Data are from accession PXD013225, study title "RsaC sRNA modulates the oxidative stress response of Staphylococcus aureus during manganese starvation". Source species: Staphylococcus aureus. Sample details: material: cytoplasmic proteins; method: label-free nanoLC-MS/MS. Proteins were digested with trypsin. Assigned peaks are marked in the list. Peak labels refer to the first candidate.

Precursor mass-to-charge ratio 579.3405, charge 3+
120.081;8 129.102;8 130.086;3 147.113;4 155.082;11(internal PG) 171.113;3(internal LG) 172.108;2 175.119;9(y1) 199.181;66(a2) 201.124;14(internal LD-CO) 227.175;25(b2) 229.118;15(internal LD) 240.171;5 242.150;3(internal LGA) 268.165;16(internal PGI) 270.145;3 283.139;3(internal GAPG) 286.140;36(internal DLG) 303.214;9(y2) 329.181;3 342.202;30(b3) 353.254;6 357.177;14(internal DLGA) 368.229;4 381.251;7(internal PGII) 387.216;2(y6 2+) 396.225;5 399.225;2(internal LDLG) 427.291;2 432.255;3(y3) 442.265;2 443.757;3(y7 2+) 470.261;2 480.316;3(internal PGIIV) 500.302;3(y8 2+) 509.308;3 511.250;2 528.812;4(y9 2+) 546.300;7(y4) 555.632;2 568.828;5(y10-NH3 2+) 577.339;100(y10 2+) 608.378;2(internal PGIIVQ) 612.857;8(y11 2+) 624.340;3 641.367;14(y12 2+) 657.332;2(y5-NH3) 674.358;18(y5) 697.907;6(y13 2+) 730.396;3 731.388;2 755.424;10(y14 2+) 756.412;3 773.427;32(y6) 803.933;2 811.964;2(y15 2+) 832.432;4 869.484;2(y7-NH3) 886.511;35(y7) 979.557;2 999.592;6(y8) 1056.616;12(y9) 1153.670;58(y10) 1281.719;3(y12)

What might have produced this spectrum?
LLDLGAPGIIVQNEKR (prob. 0.99)

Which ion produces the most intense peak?
Ion: y10 2+. m/z: 577.339. Corresponds to the last 10 residues (PGIIVQNEKR), charge 2+.

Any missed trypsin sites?
1; cleavage was missed after K15.

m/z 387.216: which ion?
Peak m/z 387.216 -> y6 2+: the last 6 residues (VQNEKR), charge 2+.